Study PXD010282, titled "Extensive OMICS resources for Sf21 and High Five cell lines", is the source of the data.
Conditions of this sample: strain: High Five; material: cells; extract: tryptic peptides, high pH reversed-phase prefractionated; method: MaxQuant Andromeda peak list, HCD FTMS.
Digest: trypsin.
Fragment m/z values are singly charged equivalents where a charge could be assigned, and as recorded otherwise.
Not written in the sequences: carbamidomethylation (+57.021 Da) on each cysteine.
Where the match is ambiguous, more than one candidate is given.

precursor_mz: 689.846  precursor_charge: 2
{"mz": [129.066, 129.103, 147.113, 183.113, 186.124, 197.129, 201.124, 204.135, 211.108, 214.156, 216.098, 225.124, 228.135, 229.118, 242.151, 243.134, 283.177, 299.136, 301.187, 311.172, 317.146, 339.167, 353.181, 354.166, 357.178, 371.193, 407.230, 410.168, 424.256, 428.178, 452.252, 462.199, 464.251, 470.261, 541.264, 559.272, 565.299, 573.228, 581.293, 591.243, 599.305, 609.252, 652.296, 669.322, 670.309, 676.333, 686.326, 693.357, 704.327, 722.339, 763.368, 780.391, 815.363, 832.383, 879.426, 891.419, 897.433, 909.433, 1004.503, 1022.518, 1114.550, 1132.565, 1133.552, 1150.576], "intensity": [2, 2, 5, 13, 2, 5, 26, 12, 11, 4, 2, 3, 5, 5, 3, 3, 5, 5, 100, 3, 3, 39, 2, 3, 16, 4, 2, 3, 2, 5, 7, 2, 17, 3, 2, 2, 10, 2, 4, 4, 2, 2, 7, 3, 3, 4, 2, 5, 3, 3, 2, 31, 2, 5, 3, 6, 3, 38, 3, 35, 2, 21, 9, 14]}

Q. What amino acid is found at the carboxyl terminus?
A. Lysine, symbol K.

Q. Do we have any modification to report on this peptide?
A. None.

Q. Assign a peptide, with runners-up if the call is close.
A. EVQLESQTYPGK, probability 99%

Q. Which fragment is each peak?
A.
147.113,y1
204.135,y2
301.187,y3
464.251,y4
565.299,y5
693.357,y6
780.391,y7
909.433,y8
1022.518,y9
1150.576,y10
229.118,b2
357.178,b3
470.261,b4
599.305,b5
129.103,y1-18
186.124,y2-18
283.177,y3-18
676.333,y6-17
763.368,y7-17
891.419,y8-18
1004.503,y9-18
1132.565,y10-18
1133.552,y10-17
211.108,b2-18
339.167,b3-18
452.252,b4-18
581.293,b5-18
897.433,b8-18
201.124,a2
214.156,internal QL-28
216.098,internal SQ
225.124,internal LE-18
228.135,internal VQ
242.151,internal QL
243.134,internal LE
299.136,internal SQT-18
317.146,internal SQT
353.181,internal QLE-18
371.193,internal QLE

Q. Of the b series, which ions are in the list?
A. b2, b3, b4 and b5.